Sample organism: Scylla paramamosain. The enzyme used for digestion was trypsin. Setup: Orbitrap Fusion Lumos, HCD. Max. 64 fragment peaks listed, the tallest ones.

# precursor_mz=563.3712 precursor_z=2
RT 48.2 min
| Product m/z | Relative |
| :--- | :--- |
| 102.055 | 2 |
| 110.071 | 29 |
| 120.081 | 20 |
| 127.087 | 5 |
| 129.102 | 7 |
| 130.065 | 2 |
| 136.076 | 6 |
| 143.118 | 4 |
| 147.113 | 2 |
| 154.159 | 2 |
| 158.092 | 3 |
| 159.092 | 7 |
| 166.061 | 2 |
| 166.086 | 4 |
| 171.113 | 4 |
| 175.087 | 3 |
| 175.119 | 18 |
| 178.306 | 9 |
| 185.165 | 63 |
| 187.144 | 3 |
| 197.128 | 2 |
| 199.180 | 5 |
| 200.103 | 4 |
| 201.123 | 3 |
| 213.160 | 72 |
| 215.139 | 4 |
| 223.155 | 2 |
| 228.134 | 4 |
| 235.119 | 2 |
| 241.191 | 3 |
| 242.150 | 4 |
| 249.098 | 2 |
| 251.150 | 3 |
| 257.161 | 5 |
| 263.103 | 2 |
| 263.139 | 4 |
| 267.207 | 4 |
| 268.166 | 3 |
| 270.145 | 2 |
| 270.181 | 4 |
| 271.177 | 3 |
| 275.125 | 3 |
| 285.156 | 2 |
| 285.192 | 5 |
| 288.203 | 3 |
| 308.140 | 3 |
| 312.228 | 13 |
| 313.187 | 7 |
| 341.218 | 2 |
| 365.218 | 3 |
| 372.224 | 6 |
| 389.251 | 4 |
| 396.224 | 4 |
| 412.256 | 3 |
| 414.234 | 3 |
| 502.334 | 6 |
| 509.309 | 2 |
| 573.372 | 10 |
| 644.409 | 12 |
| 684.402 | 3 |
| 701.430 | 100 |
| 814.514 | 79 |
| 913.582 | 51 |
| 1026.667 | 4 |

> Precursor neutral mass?
(m/z − 1.00728) × 2 = 1124.728 Da.

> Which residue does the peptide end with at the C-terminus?
Arginine (R).

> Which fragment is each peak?
175.119 is y1 | 288.203 is y2 | 389.251 is y3 | 502.334 is y4 | 573.372 is y5 | 644.409 is y6 | 701.430 is y7 | 814.514 is y8 | 913.582 is y9 | 1026.667 is y10 | 213.160 is b2 | 312.228 is b3 | 158.092 is y1-NH3 | 271.177 is y2-NH3 | 372.224 is y3-NH3 | 684.402 is y7-NH3 | 185.165 is a2 | 143.118 is internal IG-CO | 171.113 is internal IG | 187.144 is internal IT-CO | 197.128 is internal IT-H2O | 200.103 is internal GAA | 215.139 is internal IT | 242.150 is internal IGA | 270.181 is internal VIG | 313.187 is internal IGAA | 341.218 is internal VIGA

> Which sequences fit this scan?
VLVIGAAITLR
How sure: firm, 99%

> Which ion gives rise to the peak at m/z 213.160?
The ion at m/z 213.160 is b2, corresponding to the first 2 residues (VL), charge 1+.